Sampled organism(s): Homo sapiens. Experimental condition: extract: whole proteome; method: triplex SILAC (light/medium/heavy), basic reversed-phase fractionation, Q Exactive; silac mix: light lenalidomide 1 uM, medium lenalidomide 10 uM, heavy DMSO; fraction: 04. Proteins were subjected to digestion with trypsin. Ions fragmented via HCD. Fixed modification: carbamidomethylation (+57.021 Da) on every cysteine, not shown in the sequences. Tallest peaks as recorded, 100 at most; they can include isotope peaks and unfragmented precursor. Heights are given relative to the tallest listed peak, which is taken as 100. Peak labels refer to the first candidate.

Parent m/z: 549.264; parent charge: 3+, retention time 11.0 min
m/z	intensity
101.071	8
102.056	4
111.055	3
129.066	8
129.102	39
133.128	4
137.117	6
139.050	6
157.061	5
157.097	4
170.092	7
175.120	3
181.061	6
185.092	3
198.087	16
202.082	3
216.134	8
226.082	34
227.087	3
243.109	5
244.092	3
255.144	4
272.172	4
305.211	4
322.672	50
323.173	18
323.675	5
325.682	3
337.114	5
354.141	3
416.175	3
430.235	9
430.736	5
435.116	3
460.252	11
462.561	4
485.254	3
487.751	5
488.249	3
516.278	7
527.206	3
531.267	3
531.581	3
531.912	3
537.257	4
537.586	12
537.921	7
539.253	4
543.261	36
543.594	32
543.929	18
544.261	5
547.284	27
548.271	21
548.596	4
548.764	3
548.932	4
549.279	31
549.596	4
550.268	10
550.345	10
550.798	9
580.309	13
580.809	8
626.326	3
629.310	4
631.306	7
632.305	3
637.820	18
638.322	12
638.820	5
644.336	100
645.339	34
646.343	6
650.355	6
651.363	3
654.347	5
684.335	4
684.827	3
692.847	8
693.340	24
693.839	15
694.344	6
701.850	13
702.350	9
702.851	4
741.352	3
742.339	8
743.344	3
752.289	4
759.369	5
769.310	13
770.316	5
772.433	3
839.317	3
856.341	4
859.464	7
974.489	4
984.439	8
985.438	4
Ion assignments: y1 (175.12) | y2 (272.17) | y4 (460.25) | y5 (547.28) | y6 (644.34) | y6++ (322.67) | y7 (772.43) | y8 (859.46) | y8++ (430.24) | y9 (974.49) | y9++ (487.75) | y11++ (580.31) | y2-NH3 (255.14) | y6-H2O (626.33) | y13-NH3++ (692.85) | p-H2O+++ (543.26) | internal-PS-CO (157.10) | internal-PS (185.09) | internal-SK (216.13) | internal-NQ (243.11) | imm Q (101.07) | y6++ M+1 (323.17) | y6++ M+2 (323.68) | y8++ M+1 (430.74) | y9++ M+1 (488.25) | p-H2O+++ M+1 (543.59) | p-H2O+++ M+2 (543.93) | p-H2O+++ M+3 (544.26) | y11++ M+1 (580.81) | y6 M+1 (645.34) | y6 M+2 (646.34)
ID: (+43.01)-SNQNGKDSKPSSTPR
How sure: 0.90
Also possible: -
Chemical formula: C64H108N24O27
Theoretical neutral mass: 1644.7816 Da
Matched intensity: 46%
Backbone bonds with an ion: 9 of 14